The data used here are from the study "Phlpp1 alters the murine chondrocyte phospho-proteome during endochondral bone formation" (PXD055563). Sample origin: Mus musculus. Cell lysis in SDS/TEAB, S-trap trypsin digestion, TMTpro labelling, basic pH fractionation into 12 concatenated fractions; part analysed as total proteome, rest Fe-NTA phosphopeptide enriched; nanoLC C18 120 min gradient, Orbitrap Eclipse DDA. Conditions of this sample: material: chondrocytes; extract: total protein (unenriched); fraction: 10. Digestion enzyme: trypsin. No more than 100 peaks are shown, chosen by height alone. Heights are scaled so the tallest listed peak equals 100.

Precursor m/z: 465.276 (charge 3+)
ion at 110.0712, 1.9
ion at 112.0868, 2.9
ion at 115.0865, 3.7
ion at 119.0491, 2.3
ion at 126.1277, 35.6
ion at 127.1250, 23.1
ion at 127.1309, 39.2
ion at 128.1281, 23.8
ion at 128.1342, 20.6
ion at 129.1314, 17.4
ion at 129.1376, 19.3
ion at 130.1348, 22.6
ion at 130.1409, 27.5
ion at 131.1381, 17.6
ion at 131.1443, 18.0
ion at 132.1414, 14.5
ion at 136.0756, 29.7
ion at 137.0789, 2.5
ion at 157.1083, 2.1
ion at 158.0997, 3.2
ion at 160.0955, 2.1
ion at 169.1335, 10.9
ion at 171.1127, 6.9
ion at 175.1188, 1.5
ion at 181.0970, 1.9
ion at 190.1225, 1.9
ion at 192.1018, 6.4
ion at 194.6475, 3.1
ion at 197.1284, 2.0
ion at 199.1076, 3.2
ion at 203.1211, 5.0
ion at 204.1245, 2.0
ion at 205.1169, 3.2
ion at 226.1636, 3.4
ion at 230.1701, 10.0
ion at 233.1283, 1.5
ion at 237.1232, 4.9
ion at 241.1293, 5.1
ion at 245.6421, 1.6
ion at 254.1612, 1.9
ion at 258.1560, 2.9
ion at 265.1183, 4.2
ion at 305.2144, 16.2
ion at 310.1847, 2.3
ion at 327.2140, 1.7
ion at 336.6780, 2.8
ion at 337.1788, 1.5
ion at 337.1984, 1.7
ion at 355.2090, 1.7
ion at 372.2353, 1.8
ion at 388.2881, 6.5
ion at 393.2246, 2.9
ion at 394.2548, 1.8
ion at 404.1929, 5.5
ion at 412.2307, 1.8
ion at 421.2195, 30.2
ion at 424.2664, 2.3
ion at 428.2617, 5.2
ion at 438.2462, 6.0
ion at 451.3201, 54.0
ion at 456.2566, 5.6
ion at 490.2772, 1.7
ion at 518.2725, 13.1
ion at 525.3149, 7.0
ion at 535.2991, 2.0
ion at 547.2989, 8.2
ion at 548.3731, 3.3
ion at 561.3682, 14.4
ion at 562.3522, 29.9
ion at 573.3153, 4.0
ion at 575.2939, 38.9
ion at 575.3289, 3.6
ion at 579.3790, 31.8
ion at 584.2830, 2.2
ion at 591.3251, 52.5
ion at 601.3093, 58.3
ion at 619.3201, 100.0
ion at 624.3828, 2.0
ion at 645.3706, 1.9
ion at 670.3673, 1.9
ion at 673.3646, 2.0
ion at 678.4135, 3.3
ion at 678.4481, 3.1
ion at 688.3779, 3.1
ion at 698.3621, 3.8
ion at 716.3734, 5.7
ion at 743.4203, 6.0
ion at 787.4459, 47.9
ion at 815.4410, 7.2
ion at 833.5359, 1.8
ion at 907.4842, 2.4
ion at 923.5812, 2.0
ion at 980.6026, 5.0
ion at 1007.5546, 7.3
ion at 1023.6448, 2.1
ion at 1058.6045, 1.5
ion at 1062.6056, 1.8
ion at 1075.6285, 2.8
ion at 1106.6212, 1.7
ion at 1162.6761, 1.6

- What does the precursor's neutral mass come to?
  Applying (m/z − 1.00728) × 3 yields 1392.806 Da.

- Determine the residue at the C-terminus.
  K, that is, lysine.

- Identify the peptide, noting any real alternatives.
  YTRPTPVQK[TMTpro]
Probability: 99%
Also possible: none in contention

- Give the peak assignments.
  112.0868,imm. R-NH3
126.1277,tag reporter
127.1250,tag reporter
127.1309,tag reporter
128.1281,tag reporter
128.1342,tag reporter
129.1314,tag reporter
129.1376,tag reporter
130.1348,tag reporter
130.1409,tag reporter
131.1381,tag reporter
131.1443,tag reporter
132.1414,tag reporter
136.0756,imm. Y
137.0789,imm. Y iso1
169.1335,int. PV-CO
171.1127,int. PT-CO
181.0970,int. PT-H2O
197.1284,int. PV
199.1076,int. PT
226.1636,y1(2+)
237.1232,a2
254.1612,int. RP
258.1560,int. TR
265.1183,b2
305.2144,cleaved tag
337.1984,int. TRP-H2O
355.2090,int. TRP
393.2246,a3
404.1929,b3-NH3
421.2195,b3
451.3201,y1
456.2566,int. TRPT
490.2772,a4
518.2725,b4
561.3682,y2-H2O
562.3522,y2-NH3
579.3790,y2
591.3251,a5
601.3093,b5-H2O
619.3201,b5
678.4481,y3
688.3779,a6
698.3621,b6-H2O
716.3734,b6
787.4459,a7
815.4410,b7

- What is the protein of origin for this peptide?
  Putative ATP-dependent RNA helicase Pl10 (D1Pas1, P16381), residues 199 to 207 (other genes whose proteins hold it: 2).

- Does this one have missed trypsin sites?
  There are none.

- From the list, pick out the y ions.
  y1, y2 and y3.